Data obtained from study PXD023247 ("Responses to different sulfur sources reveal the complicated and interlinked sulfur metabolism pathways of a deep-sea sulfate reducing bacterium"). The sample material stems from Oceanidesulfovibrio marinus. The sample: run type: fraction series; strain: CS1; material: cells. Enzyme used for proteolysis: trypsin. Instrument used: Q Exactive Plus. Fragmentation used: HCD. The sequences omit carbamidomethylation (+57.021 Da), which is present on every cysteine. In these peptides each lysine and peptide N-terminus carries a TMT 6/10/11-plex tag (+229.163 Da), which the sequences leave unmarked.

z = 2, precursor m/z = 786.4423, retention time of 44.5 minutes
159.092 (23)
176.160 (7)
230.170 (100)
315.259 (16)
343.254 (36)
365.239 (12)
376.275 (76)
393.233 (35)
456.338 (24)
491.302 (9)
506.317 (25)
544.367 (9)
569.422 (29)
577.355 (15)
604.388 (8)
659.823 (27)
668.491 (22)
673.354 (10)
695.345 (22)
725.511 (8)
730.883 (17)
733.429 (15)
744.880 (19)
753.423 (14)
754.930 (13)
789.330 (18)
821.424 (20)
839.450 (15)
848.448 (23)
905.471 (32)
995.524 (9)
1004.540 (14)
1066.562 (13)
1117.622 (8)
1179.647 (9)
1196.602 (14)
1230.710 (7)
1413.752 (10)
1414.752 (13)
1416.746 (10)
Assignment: YIAFDEIDK 99%
Modified residues: only the fixed ones
Formula: C68[13C]8H116N12[15N]2O21
Mass error: +3.3 ppm
Share of listed intensity explained: 47%
Bond coverage: 8 of 8
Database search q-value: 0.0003
From protein: Elongation factor Tu (tuf, A0ABX6NCX7)
Observed mass: 1570.870 Da
Peptide ends: one end was not made by the enzyme
Residues the ladder does not order: none
Peak labels:
159.092 (23) unassigned
176.160 (7) unassigned
230.170 (100) whole tag
315.259 (16) unassigned
343.254 (36) unassigned
365.239 (12) a1
376.275 (76) y1
393.233 (35) b1
456.338 (24) unassigned
491.302 (9) y2
506.317 (25) b2
544.367 (9) unassigned
569.422 (29) unassigned
577.355 (15) b3
604.388 (8) y3
659.823 (27) unassigned
668.491 (22) unassigned
673.354 (10) unassigned
695.345 (22) unassigned
725.511 (8) unassigned
730.883 (17) unassigned
733.429 (15) y4
744.880 (19) unassigned
753.423 (14) unassigned
754.930 (13) unassigned
789.330 (18) unassigned
821.424 (20) unassigned
839.450 (15) b5
848.448 (23) y5
905.471 (32) unassigned
995.524 (9) y6
1004.540 (14) unassigned
1066.562 (13) y7
1117.622 (8) unassigned
1179.647 (9) y8
1196.602 (14) b8
1230.710 (7) unassigned
1413.752 (10) unassigned
1414.752 (13) unassigned
1416.746 (10) unassigned